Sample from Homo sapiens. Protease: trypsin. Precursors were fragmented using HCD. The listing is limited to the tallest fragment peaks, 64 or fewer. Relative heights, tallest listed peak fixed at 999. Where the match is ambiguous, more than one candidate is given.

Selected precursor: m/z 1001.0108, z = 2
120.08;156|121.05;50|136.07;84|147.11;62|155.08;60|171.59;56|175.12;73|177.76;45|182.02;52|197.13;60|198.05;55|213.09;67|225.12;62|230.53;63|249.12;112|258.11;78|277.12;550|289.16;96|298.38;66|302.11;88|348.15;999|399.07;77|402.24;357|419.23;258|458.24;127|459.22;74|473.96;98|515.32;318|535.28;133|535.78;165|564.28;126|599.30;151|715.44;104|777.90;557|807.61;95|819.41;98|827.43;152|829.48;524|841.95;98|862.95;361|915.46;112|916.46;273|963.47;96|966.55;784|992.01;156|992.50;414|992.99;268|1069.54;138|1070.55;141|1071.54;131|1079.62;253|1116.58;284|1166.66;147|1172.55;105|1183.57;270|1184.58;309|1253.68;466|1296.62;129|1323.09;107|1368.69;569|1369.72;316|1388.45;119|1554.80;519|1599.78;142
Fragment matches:
175.12	y1
289.16	y2
402.24	y3
515.32	y4
715.44	y6
829.48	y7
966.55	y8
1079.62	y9
1166.66	y10
1253.68	y11
1368.69	y12
1554.80	y13
777.90	y13^2
827.43	y14^2
862.95	y15^2
277.12	b2
348.15	b3
1172.55	b10
1599.78	b14
249.12	a2
992.01	prec-H2O^2
992.50	prec-NH3^2
302.11	int WD
120.08	imm F
Proposed peptide: FEAVWDSSLHNSLLLNR
Match probability: 99%
Elemental formula: C90H137N25O27
Calculated monoisotopic mass: 2000.0116 Da
From protein: Kinesin-like protein KIF1B (KIF1B, O60333)
Residues whose order the peaks leave open: F1-E2, S12-L13